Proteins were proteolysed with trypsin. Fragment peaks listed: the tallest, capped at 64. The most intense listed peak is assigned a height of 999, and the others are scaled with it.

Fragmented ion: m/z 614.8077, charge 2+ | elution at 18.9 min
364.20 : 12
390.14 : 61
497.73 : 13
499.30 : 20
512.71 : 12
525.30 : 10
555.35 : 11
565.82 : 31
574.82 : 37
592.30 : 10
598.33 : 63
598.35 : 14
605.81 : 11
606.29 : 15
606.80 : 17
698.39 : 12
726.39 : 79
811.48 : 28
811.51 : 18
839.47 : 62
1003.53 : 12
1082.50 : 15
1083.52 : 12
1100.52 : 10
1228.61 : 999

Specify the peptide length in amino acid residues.
9 amino acid residues.

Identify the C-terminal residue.
Residue: lysine (K).

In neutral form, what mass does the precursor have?
1227.601 Da, where the mass equals 2 times (m/z − 1.00728).

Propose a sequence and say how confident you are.
RLQEAQLY(ph)K
Conf.: secure, 99%
Next best: -

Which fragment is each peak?
1228.61 precursor, 726.39 b6, 598.33 b5, 839.47 b7, 390.14 y2, 565.82 precursor-H3PO4 2+, 811.48 a7, 606.80 precursor-NH3 2+ iso1, 606.29 precursor-NH3 2+, 1082.50 b8, 698.39 a6, 605.81 precursor-H2O 2+

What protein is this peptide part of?
Tetratricopeptide repeat protein 9C (TTC9C, Q8N5M4), residues 4 to 12.

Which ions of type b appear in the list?
b5, b6, b7 and b8.

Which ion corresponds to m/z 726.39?
That's b6 at m/z 726.39, in other words the first 6 residues (RLQEAQ), charge 1+.

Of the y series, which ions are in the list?
y2.